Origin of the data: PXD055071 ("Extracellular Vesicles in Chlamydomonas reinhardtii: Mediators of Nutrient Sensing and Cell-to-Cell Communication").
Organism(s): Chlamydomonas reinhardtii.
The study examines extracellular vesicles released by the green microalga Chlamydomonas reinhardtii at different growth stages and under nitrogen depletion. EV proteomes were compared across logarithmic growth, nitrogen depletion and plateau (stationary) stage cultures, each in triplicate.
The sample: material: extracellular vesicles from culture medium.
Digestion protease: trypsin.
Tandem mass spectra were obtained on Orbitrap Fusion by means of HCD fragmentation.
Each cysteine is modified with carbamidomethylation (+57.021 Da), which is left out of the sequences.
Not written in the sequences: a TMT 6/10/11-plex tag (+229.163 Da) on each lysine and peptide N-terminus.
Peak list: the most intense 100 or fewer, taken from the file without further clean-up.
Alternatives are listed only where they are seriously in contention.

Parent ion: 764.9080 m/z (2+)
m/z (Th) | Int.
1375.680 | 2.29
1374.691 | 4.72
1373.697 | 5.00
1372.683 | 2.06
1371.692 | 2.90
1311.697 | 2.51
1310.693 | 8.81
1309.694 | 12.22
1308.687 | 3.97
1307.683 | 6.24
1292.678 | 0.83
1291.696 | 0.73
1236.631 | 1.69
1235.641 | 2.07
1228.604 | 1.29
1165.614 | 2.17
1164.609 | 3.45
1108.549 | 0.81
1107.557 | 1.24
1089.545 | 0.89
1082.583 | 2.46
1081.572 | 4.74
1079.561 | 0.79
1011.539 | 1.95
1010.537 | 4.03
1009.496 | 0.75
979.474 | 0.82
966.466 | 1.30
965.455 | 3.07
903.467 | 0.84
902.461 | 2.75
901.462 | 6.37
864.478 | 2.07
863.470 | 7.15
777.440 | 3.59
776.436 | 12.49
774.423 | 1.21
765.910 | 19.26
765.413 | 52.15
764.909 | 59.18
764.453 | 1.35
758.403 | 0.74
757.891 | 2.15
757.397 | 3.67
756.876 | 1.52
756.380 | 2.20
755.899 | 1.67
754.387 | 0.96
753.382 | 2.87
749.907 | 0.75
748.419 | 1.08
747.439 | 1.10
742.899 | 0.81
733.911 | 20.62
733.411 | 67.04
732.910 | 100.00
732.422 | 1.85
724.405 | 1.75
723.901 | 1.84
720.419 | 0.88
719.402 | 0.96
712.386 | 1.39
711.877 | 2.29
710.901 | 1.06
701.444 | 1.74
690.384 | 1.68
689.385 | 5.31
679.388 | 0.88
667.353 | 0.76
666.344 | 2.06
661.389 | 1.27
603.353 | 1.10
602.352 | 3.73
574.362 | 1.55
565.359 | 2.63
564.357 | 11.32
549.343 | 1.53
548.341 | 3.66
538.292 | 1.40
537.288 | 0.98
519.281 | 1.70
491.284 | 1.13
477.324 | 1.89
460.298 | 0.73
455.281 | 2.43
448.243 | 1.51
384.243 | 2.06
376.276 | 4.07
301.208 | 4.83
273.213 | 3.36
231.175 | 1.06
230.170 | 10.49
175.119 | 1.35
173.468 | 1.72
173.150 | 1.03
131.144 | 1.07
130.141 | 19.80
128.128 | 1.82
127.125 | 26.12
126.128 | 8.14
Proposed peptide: AM(+15.99)AFSPDSTK
Reliability: 0.99
Next best: none in contention
Mass error: +0.4 ppm
Matched intensity: 83%
Backbone bonds with an ion: 9 of 9
Organism: Chlamydomonas reinhardtii
Observed mass: 1527.801 Da
Assigned peaks: 376.276 y1; 477.324 y2; 564.357 y3; 679.388 y4; 776.436 y5; 863.470 y6; 1010.537 y7; 1081.572 y8; 1228.604 y9; 301.208 b1; 448.243 b2; 519.281 b3; 666.344 b4; 753.382 b5; 965.455 b7; 460.298 y2-NH3; 1164.609 y9-CH4SO; 384.243 b2-CH4SO; 455.281 b3-CH4SO; 602.352 b4-CH4SO; 689.385 b5-CH4SO; 901.462 b7-CH4SO; 1089.545 b9-CH4SO; 273.213 a1; 491.284 a3; 732.910 precursor-CH4SO^2+; 755.899 precursor-H2O^2+; 764.909 precursor^2+; 230.170 tag ion; 126.128 reporter ion; 127.125 reporter ion; 128.128 reporter ion; 130.141 reporter ion; 131.144 reporter ion; 231.175 tag ion isotope; 565.359 y3 isotope; 603.353 b4-CH4SO isotope; 667.353 b4 isotope; 690.384 b5-CH4SO isotope; 733.411 precursor-CH4SO^2+ isotope; 733.911 precursor-CH4SO^2+ 2nd isotope; 754.387 b5 isotope; 765.413 precursor^2+ isotope; 765.910 precursor^2+ 2nd isotope; 777.440 y5 isotope; 864.478 y6 isotope; 902.461 b7-CH4SO isotope; 903.467 b7-CH4SO 2nd isotope; 966.466 b7 isotope; 1011.539 y7 isotope; 1082.583 y8 isotope; 1165.614 y9-CH4SO isotope